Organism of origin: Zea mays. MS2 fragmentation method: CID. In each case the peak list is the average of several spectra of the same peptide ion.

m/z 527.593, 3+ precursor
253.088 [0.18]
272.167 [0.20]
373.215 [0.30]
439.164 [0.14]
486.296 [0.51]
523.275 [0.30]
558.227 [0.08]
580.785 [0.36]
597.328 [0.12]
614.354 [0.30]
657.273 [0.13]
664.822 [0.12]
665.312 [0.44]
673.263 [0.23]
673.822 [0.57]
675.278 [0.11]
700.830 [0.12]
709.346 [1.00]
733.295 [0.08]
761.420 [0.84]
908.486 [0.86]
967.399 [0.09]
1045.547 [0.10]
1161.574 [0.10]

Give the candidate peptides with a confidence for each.
YAWDHFFQLTPR (secure)

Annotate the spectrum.
int DH 253.088 | y2 272.167 | y3 373.215 | int WDH 439.164 | y4 486.296 | y8++ 523.275 | y9++ 580.785 | y5-NH3 597.328 | y5 614.354 | y10-H2O++ 664.822 | y10-NH3++ 665.312 | b5 673.263 | y10++ 673.822 | y11-NH3++ 700.830 | y11++ 709.346 | y6 761.420 | y7 908.486 | b7 967.399 | y8 1045.547

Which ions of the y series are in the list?
y2, y3, y4, y5, y6, y7, y8, y9, y10 and y11.

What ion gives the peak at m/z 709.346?
The annotation at m/z 709.346 is y11++, which stands for the last 11 residues (AWDHFFQLTPR), charge 2+.